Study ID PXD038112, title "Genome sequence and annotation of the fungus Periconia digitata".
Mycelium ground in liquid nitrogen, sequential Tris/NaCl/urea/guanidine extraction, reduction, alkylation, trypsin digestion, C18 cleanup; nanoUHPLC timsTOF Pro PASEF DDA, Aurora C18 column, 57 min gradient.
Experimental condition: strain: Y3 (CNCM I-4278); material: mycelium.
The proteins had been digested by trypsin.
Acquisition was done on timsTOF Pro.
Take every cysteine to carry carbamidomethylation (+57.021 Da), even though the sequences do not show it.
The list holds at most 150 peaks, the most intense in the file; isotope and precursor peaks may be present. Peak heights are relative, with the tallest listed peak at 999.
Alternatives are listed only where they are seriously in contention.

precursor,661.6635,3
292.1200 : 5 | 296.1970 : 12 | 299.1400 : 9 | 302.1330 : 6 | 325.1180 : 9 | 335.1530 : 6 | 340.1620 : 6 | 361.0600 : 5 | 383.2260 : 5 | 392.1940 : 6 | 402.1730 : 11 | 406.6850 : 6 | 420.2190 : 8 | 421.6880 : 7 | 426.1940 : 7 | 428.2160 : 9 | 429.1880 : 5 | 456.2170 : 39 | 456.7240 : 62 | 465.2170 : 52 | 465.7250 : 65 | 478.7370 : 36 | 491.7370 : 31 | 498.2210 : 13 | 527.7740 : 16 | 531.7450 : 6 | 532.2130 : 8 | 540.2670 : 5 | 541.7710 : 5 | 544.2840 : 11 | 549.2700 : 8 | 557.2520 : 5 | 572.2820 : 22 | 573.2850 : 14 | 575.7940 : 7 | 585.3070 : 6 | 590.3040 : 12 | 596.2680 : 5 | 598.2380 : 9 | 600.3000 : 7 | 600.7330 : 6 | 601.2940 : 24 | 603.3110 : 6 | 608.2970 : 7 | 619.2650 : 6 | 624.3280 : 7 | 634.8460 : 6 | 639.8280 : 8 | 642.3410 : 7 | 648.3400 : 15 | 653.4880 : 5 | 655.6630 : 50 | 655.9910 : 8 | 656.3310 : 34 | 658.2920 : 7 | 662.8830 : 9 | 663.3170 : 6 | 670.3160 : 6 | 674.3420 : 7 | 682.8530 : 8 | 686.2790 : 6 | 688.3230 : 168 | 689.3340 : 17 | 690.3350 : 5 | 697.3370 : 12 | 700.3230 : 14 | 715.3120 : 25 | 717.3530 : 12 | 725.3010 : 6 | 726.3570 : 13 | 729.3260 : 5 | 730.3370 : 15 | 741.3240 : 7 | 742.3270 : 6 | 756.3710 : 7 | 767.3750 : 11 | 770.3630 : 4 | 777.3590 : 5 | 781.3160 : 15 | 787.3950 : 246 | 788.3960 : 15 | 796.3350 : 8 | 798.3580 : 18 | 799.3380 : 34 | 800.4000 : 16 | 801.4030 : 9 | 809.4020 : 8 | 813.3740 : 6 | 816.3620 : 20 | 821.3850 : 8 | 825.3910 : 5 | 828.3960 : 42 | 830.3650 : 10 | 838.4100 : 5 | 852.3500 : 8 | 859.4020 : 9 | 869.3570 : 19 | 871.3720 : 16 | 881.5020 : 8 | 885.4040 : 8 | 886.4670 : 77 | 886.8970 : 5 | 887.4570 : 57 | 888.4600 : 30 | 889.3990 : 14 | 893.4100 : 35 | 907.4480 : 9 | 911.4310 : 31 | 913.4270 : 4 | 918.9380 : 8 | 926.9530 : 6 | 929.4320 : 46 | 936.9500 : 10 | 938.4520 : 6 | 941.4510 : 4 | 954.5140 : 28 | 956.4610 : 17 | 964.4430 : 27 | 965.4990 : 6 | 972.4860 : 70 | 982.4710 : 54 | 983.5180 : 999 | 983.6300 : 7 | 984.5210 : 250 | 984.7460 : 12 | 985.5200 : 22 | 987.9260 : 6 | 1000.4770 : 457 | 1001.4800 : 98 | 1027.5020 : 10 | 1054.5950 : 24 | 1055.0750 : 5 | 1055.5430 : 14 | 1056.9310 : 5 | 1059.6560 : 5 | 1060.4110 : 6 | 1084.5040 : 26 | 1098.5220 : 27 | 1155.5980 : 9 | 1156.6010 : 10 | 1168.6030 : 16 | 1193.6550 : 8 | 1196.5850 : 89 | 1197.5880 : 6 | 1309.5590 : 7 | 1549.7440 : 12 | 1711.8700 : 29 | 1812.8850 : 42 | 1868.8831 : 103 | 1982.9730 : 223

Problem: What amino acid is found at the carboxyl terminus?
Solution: That is lysine (K).

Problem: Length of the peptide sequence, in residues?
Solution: It contains 17 residues.

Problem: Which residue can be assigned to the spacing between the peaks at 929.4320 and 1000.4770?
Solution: Observed 71.0450, residue mass 71.0371, matched to alanine (A).

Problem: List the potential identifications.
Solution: {"LGTYHQQTAPVVSYYQK": "99%"}

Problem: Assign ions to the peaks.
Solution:
296.1970: int PVV
383.2260: int PVVS
402.1730: int TYH
420.2190: y3-H2O
429.1880: int YHQ
456.2170: b8-H2O(2+)
465.2170: b8(2+)
491.7370: b9-H2O(2+)
527.7740: y9(2+)
540.2670: b10-H2O(2+)
544.2840: a5
549.2700: b10(2+)
572.2820: b5
573.2850: b5+i
601.2940: y4
639.8280: b12-NH3(2+)
642.3410: y11(2+)
648.3400: b12(2+)
655.6630: prec-H2O(3+)
670.3160: y5-H2O
682.8530: b13-H2O(2+)
688.3230: y5
770.3630: y6-NH3
787.3950: y6
788.3960: y6+i
800.4000: a7
801.4030: a7+i
828.3960: b7
886.4670: y7
911.4310: b8-H2O
918.9380: b16(2+)
926.9530: y16-NH3(2+)
929.4320: b8
965.4990: y8-H2O
972.4860: a9
982.4710: b9-H2O
983.5180: y8
984.5210: y8+i
985.5200: y8+2i
1000.4770: b9
1001.4800: b9+i
1155.5980: y10
1156.6010: y10+i
1168.6030: a11
1196.5850: b11
1197.5880: b11+i
1711.8700: y14
1812.8850: y15

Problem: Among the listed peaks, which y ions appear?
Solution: y4, y5, y6, y7, y8, y9, y10, y11, y14 and y15.

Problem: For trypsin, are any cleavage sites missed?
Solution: Zero missed sites.

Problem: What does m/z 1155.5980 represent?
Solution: The peak at m/z 1155.5980 is assigned to y10, which represents the last 10 residues (TAPVVSYYQK), charge 1+.

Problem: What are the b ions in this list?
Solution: b5, b7, b8, b9, b10, b11, b12 and b16.